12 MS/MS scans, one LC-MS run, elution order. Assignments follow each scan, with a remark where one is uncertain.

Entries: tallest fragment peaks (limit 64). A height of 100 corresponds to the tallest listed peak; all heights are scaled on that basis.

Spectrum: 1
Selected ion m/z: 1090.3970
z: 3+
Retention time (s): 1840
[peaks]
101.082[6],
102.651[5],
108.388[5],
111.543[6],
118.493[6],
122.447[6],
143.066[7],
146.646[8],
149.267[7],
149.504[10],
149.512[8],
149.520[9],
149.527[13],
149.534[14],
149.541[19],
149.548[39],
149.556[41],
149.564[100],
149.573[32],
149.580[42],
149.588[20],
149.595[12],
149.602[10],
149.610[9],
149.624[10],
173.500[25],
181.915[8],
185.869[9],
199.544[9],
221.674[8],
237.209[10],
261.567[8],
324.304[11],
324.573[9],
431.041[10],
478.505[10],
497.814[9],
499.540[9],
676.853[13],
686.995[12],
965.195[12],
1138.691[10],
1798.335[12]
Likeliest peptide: none found
Measured neutral mass: 3268.169 Da

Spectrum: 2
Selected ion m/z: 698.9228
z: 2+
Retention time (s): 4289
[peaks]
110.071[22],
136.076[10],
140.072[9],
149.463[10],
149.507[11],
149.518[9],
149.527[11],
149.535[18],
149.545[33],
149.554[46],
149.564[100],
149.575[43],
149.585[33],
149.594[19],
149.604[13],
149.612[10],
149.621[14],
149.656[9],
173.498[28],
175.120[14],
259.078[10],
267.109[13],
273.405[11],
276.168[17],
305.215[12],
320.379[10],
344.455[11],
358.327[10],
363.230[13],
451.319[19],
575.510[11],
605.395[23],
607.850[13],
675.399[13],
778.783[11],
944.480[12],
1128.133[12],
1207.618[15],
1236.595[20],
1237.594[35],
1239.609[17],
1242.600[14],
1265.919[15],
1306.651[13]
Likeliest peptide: not identified
Measured neutral mass: 1395.831 Da

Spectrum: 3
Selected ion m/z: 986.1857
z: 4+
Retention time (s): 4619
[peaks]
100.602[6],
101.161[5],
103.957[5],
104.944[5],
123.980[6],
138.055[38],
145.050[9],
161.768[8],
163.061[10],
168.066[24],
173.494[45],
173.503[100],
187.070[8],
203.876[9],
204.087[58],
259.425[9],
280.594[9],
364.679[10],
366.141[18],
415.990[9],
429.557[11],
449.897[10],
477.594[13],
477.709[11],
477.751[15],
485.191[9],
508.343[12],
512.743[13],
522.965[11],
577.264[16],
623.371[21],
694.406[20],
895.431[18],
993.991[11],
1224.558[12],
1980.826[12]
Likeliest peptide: no reliable match
Measured neutral mass: 3940.714 Da

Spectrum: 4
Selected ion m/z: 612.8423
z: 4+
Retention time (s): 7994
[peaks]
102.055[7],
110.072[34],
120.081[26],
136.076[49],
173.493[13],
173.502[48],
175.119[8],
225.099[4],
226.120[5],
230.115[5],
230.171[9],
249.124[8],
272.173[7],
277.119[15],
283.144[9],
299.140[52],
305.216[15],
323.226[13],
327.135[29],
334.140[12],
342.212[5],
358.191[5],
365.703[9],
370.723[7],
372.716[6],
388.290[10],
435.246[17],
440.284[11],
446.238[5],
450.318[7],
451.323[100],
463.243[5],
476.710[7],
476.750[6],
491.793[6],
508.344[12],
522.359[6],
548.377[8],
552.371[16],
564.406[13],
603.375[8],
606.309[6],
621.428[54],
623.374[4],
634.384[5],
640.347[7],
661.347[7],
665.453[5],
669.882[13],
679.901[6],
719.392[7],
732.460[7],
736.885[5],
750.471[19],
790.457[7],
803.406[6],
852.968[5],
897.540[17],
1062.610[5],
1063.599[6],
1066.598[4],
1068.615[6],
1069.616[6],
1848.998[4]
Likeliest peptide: (tmtpro)-VAAGHELQPLAIVDQRPSSR
How sure: tentative, 55%
Other contenders: none
Measured neutral mass: 2447.340 Da
Identified fragments: 110.072 [imm. H], 435.246 [b6^2], 305.216 [intact tag], 669.882 [y12^2], 365.703 [y6^2], 175.119 [y1], 603.375 [b4], 102.055 [imm. E], 370.723 [b5^2], 790.457 [y14^2], 491.793 [b7^2], 446.238 [y4]

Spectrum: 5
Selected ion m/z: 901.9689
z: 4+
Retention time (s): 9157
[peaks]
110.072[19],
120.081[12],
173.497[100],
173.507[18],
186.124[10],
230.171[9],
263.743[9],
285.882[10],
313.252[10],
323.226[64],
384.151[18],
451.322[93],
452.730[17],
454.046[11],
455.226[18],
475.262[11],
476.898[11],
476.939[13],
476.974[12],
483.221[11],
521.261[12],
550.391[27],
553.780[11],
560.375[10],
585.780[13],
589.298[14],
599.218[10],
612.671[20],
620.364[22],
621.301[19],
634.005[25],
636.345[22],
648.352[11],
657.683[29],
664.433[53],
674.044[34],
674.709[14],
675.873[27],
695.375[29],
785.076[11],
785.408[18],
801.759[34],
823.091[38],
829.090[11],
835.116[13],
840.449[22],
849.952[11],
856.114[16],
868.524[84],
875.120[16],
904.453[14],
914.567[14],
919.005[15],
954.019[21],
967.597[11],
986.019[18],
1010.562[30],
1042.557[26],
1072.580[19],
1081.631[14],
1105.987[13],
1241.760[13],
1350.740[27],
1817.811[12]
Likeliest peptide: unidentified
Measured neutral mass: 3603.846 Da

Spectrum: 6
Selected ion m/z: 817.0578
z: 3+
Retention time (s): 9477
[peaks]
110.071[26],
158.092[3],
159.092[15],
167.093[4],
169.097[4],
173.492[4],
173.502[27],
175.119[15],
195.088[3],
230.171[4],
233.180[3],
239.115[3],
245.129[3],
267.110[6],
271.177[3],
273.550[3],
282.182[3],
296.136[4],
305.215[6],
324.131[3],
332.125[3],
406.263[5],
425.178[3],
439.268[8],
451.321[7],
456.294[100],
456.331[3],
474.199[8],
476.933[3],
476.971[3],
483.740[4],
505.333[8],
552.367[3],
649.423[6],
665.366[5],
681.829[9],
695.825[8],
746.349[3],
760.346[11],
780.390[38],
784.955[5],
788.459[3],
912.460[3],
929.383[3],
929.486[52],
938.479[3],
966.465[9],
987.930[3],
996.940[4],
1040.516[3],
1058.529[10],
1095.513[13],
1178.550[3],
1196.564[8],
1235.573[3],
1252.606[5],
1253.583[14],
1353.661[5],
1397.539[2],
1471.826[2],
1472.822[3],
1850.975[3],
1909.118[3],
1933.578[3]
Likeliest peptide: no peptide assigned
Measured neutral mass: 2448.152 Da
Part of the spectrum fits: (tmtpro)-TVC(cam)DWETGHEPFNDPALR, 3+, precursor 816.72. Ions: 175.119 [y1], 456.294 [y4], 505.333 [b2], 665.366 [b3], 780.390 [b4], 929.486 [y8], 966.465 [b5], 1058.529 [y9], 1095.513 [b6], 1196.564 [b7], 1252.606 [y11], 1253.583 [b8], 1353.661 [y12]

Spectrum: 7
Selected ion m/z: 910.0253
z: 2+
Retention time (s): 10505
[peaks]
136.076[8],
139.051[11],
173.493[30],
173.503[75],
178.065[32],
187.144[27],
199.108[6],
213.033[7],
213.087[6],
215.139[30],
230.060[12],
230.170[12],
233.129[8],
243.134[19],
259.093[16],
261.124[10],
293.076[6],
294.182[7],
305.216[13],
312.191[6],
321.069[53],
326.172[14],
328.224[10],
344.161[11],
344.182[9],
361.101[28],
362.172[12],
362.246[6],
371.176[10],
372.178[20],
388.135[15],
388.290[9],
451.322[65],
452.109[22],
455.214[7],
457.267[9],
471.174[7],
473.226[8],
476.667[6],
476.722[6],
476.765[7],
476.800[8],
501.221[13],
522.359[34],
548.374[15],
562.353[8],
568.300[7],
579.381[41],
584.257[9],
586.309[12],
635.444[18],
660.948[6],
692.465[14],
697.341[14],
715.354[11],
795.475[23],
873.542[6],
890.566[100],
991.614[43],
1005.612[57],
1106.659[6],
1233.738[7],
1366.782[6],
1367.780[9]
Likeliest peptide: no reliable match
Measured neutral mass: 1818.036 Da

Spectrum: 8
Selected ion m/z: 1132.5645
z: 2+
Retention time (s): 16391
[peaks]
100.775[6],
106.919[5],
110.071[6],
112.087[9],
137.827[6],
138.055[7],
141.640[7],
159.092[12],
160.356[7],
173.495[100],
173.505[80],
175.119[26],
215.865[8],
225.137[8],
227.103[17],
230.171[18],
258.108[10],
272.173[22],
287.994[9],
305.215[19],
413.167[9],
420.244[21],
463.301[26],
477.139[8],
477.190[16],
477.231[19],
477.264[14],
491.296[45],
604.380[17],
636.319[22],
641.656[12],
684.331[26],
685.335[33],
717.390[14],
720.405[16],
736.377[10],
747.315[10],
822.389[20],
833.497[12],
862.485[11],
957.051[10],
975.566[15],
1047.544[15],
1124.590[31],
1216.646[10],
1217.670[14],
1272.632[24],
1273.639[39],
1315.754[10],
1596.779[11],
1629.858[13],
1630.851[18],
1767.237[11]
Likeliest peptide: none found
Measured neutral mass: 2263.114 Da

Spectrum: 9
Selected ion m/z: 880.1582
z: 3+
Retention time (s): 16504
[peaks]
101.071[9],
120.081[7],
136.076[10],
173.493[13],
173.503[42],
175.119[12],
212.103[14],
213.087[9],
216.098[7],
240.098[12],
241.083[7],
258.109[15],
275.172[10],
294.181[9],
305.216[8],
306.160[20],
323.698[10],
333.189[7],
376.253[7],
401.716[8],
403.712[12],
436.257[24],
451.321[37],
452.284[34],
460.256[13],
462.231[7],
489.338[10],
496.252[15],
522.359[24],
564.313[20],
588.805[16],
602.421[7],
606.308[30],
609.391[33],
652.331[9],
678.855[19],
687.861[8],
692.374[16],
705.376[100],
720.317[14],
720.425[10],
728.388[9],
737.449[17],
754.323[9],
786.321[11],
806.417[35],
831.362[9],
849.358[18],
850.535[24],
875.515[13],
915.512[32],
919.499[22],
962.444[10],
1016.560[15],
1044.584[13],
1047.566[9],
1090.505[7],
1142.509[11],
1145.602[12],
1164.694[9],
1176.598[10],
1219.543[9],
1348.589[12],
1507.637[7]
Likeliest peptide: (tmtpro)-GEDVPLTEQTVSQVLQSAK(tmtpro) at M+1
How sure: fairly confident, 90%
Other contenders: none
Monoisotopic mass: 2636.4518 Da; Measured neutral mass: 2637.453 Da (M+1 peak)
Identified fragments: 705.376 [b4], 451.321 [y1], 609.391 [y3], 915.512 [b6], 606.308 [b3], 850.535 [y5], 522.359 [y2], 737.449 [y4], 1016.560 [b7], 1145.602 [b8], 720.425 [y4-NH3], 1164.694 [y8], 101.071 [imm. Q], 305.216 [intact tag]

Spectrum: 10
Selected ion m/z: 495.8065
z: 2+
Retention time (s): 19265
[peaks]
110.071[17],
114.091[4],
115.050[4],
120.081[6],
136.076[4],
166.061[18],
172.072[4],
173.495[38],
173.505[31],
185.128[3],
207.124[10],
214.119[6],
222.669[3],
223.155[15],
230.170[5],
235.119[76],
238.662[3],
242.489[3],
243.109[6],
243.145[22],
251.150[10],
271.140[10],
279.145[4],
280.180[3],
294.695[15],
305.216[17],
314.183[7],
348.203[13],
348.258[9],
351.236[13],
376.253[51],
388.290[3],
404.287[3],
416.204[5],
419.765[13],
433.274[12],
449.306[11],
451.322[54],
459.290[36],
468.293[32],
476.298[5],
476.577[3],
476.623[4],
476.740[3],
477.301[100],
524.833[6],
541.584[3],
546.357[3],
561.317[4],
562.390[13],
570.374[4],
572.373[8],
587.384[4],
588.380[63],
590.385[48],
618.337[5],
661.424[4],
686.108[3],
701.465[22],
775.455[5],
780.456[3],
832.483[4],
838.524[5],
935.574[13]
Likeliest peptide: no confident match
Measured neutral mass: 989.598 Da

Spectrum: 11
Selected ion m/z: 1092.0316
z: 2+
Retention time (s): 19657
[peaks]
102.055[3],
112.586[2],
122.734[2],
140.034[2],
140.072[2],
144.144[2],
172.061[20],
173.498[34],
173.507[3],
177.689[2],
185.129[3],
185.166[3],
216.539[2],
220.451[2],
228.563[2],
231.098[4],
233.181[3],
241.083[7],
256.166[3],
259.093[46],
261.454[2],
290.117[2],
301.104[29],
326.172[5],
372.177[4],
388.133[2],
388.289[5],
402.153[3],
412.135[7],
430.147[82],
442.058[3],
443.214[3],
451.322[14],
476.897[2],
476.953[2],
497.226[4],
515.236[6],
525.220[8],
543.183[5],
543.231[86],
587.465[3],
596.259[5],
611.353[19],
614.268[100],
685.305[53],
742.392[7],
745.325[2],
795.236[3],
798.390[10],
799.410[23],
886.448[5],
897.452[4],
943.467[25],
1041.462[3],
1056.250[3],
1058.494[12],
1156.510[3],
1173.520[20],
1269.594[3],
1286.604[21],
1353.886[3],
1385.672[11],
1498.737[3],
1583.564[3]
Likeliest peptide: no reliable match
Measured neutral mass: 2182.049 Da

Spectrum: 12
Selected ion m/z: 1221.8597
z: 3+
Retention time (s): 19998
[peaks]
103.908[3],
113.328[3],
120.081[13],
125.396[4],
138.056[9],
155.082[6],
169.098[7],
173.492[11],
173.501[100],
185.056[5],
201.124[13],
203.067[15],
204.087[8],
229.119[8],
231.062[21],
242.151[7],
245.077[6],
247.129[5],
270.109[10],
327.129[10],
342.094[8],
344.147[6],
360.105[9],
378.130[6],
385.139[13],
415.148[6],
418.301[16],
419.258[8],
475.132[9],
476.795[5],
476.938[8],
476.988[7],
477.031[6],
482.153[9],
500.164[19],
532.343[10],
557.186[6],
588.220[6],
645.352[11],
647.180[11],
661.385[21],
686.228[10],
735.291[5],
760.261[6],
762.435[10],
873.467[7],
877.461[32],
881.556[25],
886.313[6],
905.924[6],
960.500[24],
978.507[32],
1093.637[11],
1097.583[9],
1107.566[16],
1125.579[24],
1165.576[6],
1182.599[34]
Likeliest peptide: (tmtpro)-INETDTFGPGDDDEIQFDDIGDDDEDIDDI at M+1
How sure: fairly confident, 90%
Other contenders: none
Monoisotopic mass: 3661.5400 Da; Measured neutral mass: 3662.557 Da (M+1 peak)
Identified fragments: 1182.599 [b8], 877.461 [b5], 978.507 [b6], 960.500 [b6-H2O], 1125.579 [b7], 661.385 [b3], 500.164 [internal PGDDD], 1107.566 [b7-H2O], 418.301 [b1], 385.139 [internal PGDD], 120.081 [imm. F], 532.343 [b2], 327.129 [internal GPGD], 270.109 [internal PGD], 762.435 [b4], 1097.583 [a7], 360.105 [internal DDE], 475.132 [internal DDDE], 342.094 [internal DDE-H2O], 229.119 [y2-H2O], 344.147 [y3-H2O], 1165.576 [b8-NH3], 378.130 [internal FDD], 247.129 [y2]

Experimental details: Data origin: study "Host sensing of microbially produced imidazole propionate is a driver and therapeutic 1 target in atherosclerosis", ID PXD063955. Sample species: Mus musculus. The digestion used trypsin. Instrument = Orbitrap Fusion; fragmentation = HCD.